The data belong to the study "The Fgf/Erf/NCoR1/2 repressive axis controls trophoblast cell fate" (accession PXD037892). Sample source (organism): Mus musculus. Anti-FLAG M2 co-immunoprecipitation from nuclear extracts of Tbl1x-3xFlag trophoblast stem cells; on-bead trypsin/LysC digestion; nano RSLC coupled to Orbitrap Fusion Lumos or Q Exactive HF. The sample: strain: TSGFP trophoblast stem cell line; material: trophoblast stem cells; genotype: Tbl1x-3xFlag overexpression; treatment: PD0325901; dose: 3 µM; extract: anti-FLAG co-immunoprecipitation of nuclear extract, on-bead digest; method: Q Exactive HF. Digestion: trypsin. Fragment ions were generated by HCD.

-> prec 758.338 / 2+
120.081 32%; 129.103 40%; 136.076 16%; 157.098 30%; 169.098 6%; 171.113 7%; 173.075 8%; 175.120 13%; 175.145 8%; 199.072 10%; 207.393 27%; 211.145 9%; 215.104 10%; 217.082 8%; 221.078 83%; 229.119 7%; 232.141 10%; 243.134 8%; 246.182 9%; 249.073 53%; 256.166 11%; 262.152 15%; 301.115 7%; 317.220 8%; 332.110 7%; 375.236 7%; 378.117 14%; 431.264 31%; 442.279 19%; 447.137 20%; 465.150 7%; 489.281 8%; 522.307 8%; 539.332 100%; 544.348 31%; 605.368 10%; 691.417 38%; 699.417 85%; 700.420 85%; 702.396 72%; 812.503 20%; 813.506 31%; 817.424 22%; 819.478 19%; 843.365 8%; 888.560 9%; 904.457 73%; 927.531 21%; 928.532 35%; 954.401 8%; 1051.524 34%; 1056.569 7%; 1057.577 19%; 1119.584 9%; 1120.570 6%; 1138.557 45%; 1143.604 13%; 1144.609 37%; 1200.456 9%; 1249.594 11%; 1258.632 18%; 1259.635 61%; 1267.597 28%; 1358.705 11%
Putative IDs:
1. C[Methylthio]VESFSDYPPLGR 0.90
Monoisotopic mass: 1514.6534 Da | Bonds covered: 10 of 12 | Observed mass: 1514.661 Da
Assignments:
ion	m/z
y(5)	539.332
a(2)	221.078
y(8)	904.457
y(6)	702.396
b(2)	249.073
y(10)	1138.557
y(9)	1051.524
Imm-F	120.081
y(11)	1267.597
y(7)	817.424
b(4)-H2O	447.137
y(4)	442.279
Imm-Y	136.076
b(3)	378.117
y(1)	175.120
y(11)-H2O	1249.594
internal-ES-H2O	199.072
y(2)	232.141
internal-PL	211.145
y(5)-NH3	522.307
internal-ES	217.082
internal-VE	229.119
internal-LG	171.113
b(4)	465.150